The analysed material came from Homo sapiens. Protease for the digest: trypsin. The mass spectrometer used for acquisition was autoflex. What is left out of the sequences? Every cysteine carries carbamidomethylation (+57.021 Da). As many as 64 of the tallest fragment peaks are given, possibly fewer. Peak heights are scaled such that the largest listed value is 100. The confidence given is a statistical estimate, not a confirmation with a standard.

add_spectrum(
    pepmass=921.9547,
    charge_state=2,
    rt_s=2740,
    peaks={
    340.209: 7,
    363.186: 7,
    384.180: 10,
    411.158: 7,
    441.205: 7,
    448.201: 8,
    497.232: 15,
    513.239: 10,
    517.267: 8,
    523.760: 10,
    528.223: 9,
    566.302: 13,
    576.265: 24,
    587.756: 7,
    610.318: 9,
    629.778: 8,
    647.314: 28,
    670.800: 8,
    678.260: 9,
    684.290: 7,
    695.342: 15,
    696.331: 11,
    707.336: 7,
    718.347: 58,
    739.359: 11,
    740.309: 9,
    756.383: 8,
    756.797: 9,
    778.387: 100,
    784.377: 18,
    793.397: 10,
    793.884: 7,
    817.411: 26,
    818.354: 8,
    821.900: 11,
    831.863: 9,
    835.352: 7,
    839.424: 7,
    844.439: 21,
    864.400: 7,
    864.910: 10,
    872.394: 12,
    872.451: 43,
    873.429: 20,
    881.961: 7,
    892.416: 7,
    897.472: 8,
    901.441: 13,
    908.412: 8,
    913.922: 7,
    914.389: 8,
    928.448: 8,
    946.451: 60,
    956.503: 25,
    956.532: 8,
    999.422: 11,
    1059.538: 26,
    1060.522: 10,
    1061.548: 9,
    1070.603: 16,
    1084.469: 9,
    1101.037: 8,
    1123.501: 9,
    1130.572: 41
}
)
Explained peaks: 576.265 = y6, 647.314 = y7, 718.347 = y8, 817.411 = y9, 946.451 = y10, 1059.538 = y11, 1130.572 = y12, 778.387 = y16^2, 821.900 = y17^2, 784.377 = b8, 897.472 = b9, 928.448 = y10-H2O, 695.342 = b7-H2O, 756.383 = a8, 497.232 = internal-PQAEA, 610.318 = internal-PQAEAI
ID: SLSPQAEAIEVAAGESAGR
Est. probability: 99%
Other contenders: nothing close
Calculated mass: 1841.9119 Da | Error: -9.3 ppm | Bond coverage: 9 of 18 | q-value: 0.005 | Termini: one end was not made by the enzyme | Residues the ladder does not order: S1-L2, P4-E7, G14-R19